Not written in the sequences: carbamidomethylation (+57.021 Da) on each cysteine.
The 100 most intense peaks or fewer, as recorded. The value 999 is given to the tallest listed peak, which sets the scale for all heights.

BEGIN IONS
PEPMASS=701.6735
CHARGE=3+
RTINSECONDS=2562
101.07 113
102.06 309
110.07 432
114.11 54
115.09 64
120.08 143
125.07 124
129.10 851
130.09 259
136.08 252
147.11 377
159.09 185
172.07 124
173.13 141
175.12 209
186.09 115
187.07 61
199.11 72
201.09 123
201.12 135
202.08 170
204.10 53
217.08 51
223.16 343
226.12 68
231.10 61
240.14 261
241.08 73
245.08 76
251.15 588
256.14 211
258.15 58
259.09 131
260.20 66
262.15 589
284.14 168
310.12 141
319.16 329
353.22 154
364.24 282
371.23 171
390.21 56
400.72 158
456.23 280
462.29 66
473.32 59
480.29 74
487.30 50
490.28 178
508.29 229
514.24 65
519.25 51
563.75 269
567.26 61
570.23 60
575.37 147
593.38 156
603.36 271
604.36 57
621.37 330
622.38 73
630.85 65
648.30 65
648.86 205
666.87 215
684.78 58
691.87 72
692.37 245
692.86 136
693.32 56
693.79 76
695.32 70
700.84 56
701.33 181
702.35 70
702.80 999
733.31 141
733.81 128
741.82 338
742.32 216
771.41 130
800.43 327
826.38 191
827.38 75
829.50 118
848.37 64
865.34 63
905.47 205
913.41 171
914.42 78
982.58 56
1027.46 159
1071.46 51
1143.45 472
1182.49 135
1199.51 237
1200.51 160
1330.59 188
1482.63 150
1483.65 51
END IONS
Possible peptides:
1. EKLHIPWGDNSNQQHGDK - 99%
Formula: C90H135N29O30 | Mass error: +2.7 ppm | Backbone bonds with an ion: 11 of 17 | Protein's organism: Homo sapiens | Neutral mass: 2101.999 Da | Order taken from the database: E1-K2, P6-W7, G8-D9, N12-Q14, G16-D17
Annotated peaks: 101.07 immonium Q | 102.06 a1+ | 110.07 immonium H | 129.10 y1-H2O+ | 130.09 y1-NH3+ | 147.11 y1+ | 159.09 immonium W | 240.14 b2-H2O+ | 258.15 b2+ | 310.12 internal HGD | 319.16 y3+ | 353.22 b3-H2O+ | 364.24 internal LHI | 371.23 b3+ | 456.23 y4+ | 480.29 a4+ | 490.28 b4-H2O+ | 508.29 b4+ | 514.24 y9++ | 567.26 y5-NH3+ | 570.23 internal PWGDN | 593.38 a5+ | 603.36 b5-H2O+ | 604.36 b5-H2O+ 13C | 621.37 b5+ | 622.38 b5+ 13C | 684.78 y12-NH3++ | 695.32 y6-NH3+ | 733.31 y13-NH3++ | 733.81 y13-NH3++ 13C | 741.82 y13++ | 742.32 y13++ 13C | 826.38 y7+ | 827.38 y7+ 13C | 913.41 y8+ | 914.42 y8+ 13C | 1027.46 y9+ | 1182.49 y11-NH3+ | 1199.51 y11+ | 1200.51 y11+ 13C | 1482.63 y13+ | 1483.65 y13+ 13C

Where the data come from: Origin (species): Homo sapiens. Sample details: material: kidney tissue; method: LC-MS/MS, Q Exactive HF. Enzymatic digestion was performed using trypsin. Peptide fragmentation: HCD.